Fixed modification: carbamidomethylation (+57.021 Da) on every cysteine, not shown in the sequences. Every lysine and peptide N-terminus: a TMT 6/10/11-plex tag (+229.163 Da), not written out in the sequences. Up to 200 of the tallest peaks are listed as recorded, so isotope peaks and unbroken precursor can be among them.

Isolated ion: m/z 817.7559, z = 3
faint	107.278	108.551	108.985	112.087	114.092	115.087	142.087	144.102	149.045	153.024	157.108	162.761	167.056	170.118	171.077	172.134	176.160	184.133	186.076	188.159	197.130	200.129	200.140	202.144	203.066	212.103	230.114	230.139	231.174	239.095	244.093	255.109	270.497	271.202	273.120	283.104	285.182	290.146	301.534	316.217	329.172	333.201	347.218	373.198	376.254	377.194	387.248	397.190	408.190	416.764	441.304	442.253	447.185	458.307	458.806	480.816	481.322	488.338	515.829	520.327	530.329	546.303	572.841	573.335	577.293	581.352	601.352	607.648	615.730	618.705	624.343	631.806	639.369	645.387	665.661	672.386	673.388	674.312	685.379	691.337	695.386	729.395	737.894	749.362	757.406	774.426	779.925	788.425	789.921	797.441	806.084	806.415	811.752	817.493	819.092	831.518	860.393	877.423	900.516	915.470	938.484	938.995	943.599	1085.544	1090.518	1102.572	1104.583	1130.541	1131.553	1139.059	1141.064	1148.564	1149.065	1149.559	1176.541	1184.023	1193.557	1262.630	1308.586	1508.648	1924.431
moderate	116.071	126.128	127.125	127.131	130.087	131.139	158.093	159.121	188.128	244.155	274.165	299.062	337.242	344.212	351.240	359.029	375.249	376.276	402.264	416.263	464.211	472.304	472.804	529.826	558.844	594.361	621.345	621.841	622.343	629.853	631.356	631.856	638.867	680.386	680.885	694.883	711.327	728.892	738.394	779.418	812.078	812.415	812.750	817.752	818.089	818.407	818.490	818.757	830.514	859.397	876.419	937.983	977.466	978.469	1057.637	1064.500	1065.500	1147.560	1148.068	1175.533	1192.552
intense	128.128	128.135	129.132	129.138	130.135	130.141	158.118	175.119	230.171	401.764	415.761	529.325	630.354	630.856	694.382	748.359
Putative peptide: NKEINSDQSTQGNISSDR
P(correct): 99%
Elemental formula: C93[13C]8H169N29[15N]2O39 | Theoretical neutral mass: 2450.2403 Da | Explained intensity: 66% | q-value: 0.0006 | Neutral mass: 2450.246 Da | Stretches of unproven order: none
What each peak is:
175.119  y1
290.146  y2
464.211  y4
577.293  y5
691.337  y6
748.359  y7
876.419  y8
977.466  y9
1064.500  y10
1192.552  y11
1508.648  y14
344.212  b1
351.240  b2²⁺
830.514  b3
415.761  b3²⁺
943.599  b4
472.304  b4²⁺
1057.637  b5
529.325  b5²⁺
572.841  b6²⁺
630.354  b7²⁺
694.382  b8²⁺
737.894  b9²⁺
788.425  b10²⁺
937.983  b13²⁺
157.108  y1-H2O
158.093  y1-NH3
273.120  y2-NH3
447.185  y4-NH3
674.312  y6-NH3
859.397  y8-NH3
1175.533  y11-NH3
621.345  b7-H2O²⁺
621.841  b7-NH3²⁺
685.379  b8-H2O²⁺
728.892  b9-H2O²⁺
779.418  b10-H2O²⁺
316.217  a1
811.752  prec-H2O³⁺
812.078  prec-NH3³⁺
817.752  prec³⁺
203.066  int. SD
212.103  int. TQ-H2O
230.114  int. TQ
244.093  int. DQ
112.087  imm R-NH3
230.171  whole tag
126.128  reporter
127.125  reporter
127.131  reporter
128.128  reporter
128.135  reporter
129.132  reporter
129.138  reporter
130.135  reporter
130.141  reporter
131.139  reporter
231.174  whole tag M+1
416.263  b3²⁺ M+1
416.764  b3²⁺ M+2
472.804  b4²⁺ M+1
529.826  b5²⁺ M+1
530.329  b5²⁺ M+2
622.343  b7-NH3²⁺ M+1
630.856  b7²⁺ M+1
631.356  b7²⁺ M+2
631.856  b7²⁺ M+3
694.883  b8²⁺ M+1
695.386  b8²⁺ M+2
729.395  b9-H2O²⁺ M+1
738.394  b9²⁺ M+1
749.362  y7 M+1
779.925  b10-H2O²⁺ M+1
812.415  prec-NH3³⁺ M+1
812.750  prec-NH3³⁺ M+2
818.089  prec³⁺ M+1
831.518  b3 M+1
860.393  y8-NH3 M+1
877.423  y8 M+1
938.484  b13²⁺ M+1
978.469  y9 M+1
1065.500  y10 M+1
1176.541  y11-NH3 M+1
1193.557  y11 M+1

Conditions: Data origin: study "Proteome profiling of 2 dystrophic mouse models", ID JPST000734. The sample comes from Mus musculus. Sample conditions: strain: C57BL/6 background; material: tibialis anterior muscle; health: mixed: healthy and Duchenne muscular dystrophy models; time: 16 weeks of age; multiplexed genotypes: wild type, mdx, mdx52 (3 mice each); fraction: IEF fraction 46. Digestion of the proteins employed trypsin. The fragmentation method was HCD, and the measurements were made on Q Exactive.